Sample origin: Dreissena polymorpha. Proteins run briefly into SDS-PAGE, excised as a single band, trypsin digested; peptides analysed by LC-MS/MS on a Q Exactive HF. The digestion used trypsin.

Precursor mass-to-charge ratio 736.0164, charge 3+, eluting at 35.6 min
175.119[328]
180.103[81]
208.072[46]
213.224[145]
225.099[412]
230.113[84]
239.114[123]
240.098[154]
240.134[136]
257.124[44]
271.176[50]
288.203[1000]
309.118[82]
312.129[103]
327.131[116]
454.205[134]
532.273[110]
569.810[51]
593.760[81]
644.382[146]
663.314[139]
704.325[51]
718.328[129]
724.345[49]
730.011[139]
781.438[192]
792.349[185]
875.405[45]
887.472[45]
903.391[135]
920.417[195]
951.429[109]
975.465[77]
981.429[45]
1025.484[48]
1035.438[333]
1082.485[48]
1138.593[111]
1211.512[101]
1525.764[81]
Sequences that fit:
#1 QQSLKEAEEKDQEMEDLR [99%]
Mods: none; Elemental formula: C89H148N26O37S; Theoretical neutral mass: 2205.0219 Da; Backbone bonds with an ion: 9 of 17; Source protein: Myosin motor domain-containing protein (DPMN_000729, A0A9D4MHX9); Organism: Dreissena polymorpha; Measured neutral mass: 2205.027 Da; Order not fixed by the main ion series: S3-L4, K5-K10, E15-D16
Peak annotations: 175.119 -> y1; 239.114 -> b2-H2O; 240.098 -> b2-NH3; 257.124 -> b2; 271.176 -> y2-NH3; 288.203 -> y2; 327.131 -> b3-NH3; 532.273 -> y4; 663.314 -> y5; 730.011 -> p-H2O^3; 792.349 -> y6; 875.405 -> y14^2; 903.391 -> y7-NH3; 920.417 -> y7; 975.465 -> y16^2; 1025.484 -> b9-H2O; 1035.438 -> y8